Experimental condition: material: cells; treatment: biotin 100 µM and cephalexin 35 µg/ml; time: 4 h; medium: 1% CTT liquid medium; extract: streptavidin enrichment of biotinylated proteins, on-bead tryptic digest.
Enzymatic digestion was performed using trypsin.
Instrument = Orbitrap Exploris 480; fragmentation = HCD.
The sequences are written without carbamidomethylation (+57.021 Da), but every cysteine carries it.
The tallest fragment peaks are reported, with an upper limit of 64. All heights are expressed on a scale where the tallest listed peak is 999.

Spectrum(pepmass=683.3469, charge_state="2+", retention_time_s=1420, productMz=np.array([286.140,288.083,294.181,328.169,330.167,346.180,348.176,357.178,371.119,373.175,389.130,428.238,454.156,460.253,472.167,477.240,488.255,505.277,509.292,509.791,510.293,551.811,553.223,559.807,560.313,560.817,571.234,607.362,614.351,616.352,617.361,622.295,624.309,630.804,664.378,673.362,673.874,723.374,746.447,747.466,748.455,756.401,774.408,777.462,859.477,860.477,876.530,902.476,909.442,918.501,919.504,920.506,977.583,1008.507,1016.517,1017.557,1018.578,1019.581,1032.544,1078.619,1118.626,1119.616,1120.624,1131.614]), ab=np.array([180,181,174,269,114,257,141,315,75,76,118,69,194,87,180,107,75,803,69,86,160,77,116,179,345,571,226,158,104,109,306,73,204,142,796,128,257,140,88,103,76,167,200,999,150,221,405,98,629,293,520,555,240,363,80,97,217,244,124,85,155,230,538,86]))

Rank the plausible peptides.
DGDTTVIGGIYVR
Confidence in the match: high, 90%

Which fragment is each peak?
b3 (288.08), b4-H2O (371.12), b4 (389.13), b5-H2O (472.17), b6-H2O (571.23), y5 (607.36), y6 (664.38), y7 (777.46), y8 (876.53), y9 (977.58), y10 (1078.62)

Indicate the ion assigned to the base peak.
It is y7 at m/z 777.462: the last 7 residues (IGGIYVR), charge 1+.